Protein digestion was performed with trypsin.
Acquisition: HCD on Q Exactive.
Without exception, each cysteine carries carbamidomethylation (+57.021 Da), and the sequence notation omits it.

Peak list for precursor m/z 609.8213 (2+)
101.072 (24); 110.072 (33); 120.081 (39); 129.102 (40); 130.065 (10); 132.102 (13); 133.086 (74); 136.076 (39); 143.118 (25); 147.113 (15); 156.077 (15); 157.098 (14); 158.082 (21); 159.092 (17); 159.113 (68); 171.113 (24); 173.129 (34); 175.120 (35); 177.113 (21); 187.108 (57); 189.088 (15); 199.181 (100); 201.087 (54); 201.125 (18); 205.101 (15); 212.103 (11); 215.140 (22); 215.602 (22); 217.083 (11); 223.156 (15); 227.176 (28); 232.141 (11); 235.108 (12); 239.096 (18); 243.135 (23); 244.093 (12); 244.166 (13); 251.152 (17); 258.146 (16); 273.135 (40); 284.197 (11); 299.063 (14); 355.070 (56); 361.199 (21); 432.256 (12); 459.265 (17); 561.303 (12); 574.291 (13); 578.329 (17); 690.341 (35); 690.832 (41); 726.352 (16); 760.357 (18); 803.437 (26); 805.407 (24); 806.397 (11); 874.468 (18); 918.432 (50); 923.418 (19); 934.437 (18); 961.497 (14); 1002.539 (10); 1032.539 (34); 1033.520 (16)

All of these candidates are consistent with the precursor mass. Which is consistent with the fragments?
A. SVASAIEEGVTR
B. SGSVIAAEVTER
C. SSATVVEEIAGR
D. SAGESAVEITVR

A, SVASAIEEGVTR. b and y ions with a match: 10 for A, 1 for B, 2 for C and 1 for D.

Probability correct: 99%
Peak labels: 159.113 a2+ | 175.120 y1+ | 187.108 b2+ | 258.146 b3+ | 432.256 y4+ | 561.303 y5+ | 690.341 y6+ | 803.437 y7+ | 874.468 y8+ | 961.497 y9+ | 1032.539 y10+